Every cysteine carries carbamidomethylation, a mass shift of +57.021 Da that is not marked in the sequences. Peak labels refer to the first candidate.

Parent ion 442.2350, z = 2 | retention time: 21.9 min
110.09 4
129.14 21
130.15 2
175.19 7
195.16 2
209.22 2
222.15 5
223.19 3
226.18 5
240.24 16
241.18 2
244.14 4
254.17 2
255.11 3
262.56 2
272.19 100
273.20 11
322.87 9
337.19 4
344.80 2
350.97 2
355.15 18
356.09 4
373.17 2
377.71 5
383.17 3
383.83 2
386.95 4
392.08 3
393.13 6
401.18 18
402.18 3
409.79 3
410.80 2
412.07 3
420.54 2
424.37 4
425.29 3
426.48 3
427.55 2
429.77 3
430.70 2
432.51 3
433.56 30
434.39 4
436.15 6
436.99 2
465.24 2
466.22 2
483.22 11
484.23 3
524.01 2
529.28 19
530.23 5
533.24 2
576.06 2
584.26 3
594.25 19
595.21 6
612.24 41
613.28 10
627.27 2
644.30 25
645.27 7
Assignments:
y1: 175.19
y2: 272.19
y3: 401.18
y4: 529.28
y5: 644.30
y5²⁺: 322.87
b2: 240.24
b3: 355.15
b4: 483.22
b5: 612.24
y2-H2O: 254.17
y2-NH3: 255.11
y3-H2O: 383.17
b2-H2O: 222.15
b3-H2O: 337.19
b5-H2O: 594.25
a5: 584.26
b3 13C: 356.09
y3 13C: 402.18
b4 13C: 484.23
y4 13C: 530.23
b5 13C: 613.28
y5 13C: 645.27
Peptide: (-17.03)-QKDKEPR
Estimated confidence: confident, 99%
Could also be: none in contention
PTMs: cyclisation to pyroglutamate on the N-terminus
Calculated mass: 882.4559 Da
Error: -0.5 ppm
Bonds covered: 5 of 6
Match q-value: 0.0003

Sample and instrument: The protease used was trypsin. Peptide fragmentation: HCD. Fragment m/z values are accurate only to about 0.5.